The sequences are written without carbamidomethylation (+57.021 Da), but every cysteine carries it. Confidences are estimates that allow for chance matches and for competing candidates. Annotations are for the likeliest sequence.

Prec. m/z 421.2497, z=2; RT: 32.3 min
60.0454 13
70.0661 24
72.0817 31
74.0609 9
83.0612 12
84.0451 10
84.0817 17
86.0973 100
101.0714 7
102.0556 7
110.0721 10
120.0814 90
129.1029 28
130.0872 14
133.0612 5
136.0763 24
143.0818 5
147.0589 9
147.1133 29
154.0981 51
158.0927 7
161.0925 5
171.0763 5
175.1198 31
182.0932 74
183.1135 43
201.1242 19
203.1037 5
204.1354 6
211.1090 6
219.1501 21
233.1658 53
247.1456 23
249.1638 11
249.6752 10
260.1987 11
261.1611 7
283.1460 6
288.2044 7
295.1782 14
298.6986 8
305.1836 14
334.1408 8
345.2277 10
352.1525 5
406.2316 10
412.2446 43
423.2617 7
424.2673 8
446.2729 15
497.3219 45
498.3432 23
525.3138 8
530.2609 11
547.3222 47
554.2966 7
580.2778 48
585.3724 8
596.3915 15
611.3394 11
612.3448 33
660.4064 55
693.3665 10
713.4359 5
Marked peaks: imm S = 60.0454, imm P = 70.0661, imm Q-NH3 = 84.0451, imm L/I = 86.0973, a1 = 101.0714, a2 = 158.0927, y1 = 175.1198, y4++ = 249.6752, y2 = 288.2044, p-H2O++ = 412.2446, y4 = 498.3432, b6 = 554.2966, y5 = 585.3724, y7 = 713.4359
Assignment: QGASPILR (near certain)
Modified residues: none | Molecular formula: C36H64N12O11 | Calculated monoisotopic mass: 840.4818 Da | Error: +3.7 ppm | Matched intensity: 22% | Backbone bonds with an ion: 5 of 7 | Protein: Calcium-activated chloride channel regulator 1 (CLCA1, A8K7I4) | Neutral mass: 840.485 Da

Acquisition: Sampled organism(s): Homo sapiens. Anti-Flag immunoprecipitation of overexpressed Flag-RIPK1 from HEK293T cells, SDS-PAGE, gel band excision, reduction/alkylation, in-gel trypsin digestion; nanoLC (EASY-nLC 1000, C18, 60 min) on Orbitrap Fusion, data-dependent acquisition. Conditions of this sample: strain: HEK293T; material: cells; genotype: overexpression of Flag-tagged human RIPK1; treatment: anti-Flag pull-down of Flag-RIPK1; extract: anti-Flag immunoprecipitate, in-gel tryptic digest. Digestion enzyme: trypsin. Spectra were recorded on Orbitrap Fusion using HCD fragmentation.